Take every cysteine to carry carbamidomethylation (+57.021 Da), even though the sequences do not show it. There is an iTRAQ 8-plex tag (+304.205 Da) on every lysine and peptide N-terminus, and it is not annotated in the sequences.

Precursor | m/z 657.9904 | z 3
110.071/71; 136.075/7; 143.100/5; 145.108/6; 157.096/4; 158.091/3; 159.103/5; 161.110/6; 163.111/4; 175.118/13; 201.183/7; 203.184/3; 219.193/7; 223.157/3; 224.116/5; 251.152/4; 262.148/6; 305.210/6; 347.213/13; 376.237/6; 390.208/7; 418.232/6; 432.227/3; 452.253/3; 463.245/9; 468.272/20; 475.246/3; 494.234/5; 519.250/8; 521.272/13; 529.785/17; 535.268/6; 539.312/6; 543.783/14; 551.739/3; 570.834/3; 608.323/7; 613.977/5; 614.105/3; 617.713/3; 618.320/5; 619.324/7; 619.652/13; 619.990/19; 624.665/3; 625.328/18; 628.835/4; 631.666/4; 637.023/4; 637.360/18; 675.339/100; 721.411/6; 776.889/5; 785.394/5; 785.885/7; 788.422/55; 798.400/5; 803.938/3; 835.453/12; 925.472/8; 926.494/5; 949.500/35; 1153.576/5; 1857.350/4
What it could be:
#1 YAS[+79.9663]INNHLGVEQSR, 99%
Formula: C74[13C]7H131N25[15N]O29P
Monoisotopic mass: 1970.9518 Da
Matched intensity: 64%
Cleavages seen: 11 of 13
Measured neutral mass: 1970.949 Da
Order not fixed by the main ion series: S3-I4
Ion assignments: {"y6": 675.339, "imm H": 110.071, "y7": 788.422, "b6-98": 949.500, "b1": 468.272, "parent-98^3": 625.328, "b7-98^2": 543.783, "y1": 175.118, "b5-98": 835.453, "y8^2": 463.245, "y4": 519.250, "y8": 925.472, "b3-98": 608.323, "imm Y": 136.075, "y3": 390.208, "tag ion": 305.210, "b4-98": 721.411, "b2": 539.312, "y2": 262.148, "y5": 618.320, "y10": 1153.576, "b9-98^2": 628.835, "internal HL": 251.152, "internal GV": 157.096, "y1-17": 158.091, "internal HL-28": 223.157}

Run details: The sample was prepared from Phaeodactylum tricornutum. Recorded for this sample: material: cells; fraction: fraction 2. Instrument = LTQ Orbitrap Velos.